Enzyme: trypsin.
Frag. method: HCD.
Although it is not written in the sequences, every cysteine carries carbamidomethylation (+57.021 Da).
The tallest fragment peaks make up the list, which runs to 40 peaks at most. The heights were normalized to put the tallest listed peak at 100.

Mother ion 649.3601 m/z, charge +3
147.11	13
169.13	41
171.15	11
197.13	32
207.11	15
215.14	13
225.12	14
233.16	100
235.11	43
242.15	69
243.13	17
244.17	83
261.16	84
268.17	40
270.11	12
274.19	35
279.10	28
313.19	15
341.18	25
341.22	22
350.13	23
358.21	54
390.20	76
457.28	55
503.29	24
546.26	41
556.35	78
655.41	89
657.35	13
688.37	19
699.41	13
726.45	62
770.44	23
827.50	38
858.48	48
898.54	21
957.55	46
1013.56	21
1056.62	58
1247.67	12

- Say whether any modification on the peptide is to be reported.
  Nope.

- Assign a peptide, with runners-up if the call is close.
  FLELPVAYDATAVVVNPK
ID confidence: firm
Close rivals: none in contention

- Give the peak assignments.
  147.11,y1
244.17,y2
358.21,y3
457.28,y4
556.35,y5
655.41,y6
726.45,y7
827.50,y8
898.54,y9
1013.56,y10
1247.67,y12
261.16,b2
390.20,b3
503.29,b4
699.41,b6
770.44,b7
341.18,y3-NH3
233.16,a2
169.13,internal-PV-CO
197.13,internal-PV
207.11,internal-AY-CO
215.14,internal-LE-CO
225.12,internal-LE-H2O
235.11,internal-AY
243.13,internal-LE
268.17,internal-PVA
279.10,internal-YD
313.19,internal-VVN
350.13,internal-AYD
546.26,internal-PVAYD